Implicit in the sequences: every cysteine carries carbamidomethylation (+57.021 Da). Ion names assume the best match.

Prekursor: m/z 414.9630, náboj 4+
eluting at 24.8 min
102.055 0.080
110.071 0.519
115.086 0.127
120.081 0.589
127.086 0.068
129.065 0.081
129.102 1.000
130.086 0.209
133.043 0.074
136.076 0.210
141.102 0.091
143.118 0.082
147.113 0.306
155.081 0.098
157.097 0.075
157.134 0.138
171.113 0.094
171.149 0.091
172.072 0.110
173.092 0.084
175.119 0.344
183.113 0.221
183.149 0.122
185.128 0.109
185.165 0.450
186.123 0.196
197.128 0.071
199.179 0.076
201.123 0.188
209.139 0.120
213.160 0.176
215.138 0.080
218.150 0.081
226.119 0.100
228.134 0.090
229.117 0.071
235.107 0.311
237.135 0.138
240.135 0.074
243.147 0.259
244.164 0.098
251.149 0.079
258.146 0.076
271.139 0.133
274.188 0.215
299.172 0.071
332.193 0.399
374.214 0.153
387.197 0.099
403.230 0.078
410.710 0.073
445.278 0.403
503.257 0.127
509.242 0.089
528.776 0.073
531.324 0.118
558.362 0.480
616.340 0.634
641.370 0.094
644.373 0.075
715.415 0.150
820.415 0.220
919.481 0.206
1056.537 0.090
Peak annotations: {"y(1)": 175.12, "y(2)": 274.19, "y(3)": 403.23, "y(4)": 531.32, "y(7)": 820.42, "y(7)(2+)": 410.71, "y(8)": 919.48, "y(9)": 1056.54, "y(9)(2+)": 528.78, "b(2)": 229.12, "a(2)": 201.12, "imm. E": 102.06, "imm. H": 110.07, "imm. F": 120.08}
What it could be:
  LDFPQHVSSDKEVR 99%
Modified residues: none; Calculated mass: 1655.8267 Da; Precursor error: -2.3 ppm; Bonds covered: 8 of 13; Precursor neutral mass: 1655.823 Da; Residues whose order the peaks leave open: L1-D2, F3-Q5, S8-D10

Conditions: Sample conditions: run type: standard. Method used for fragmentation: HCD. These are synthetic peptides, not a digest.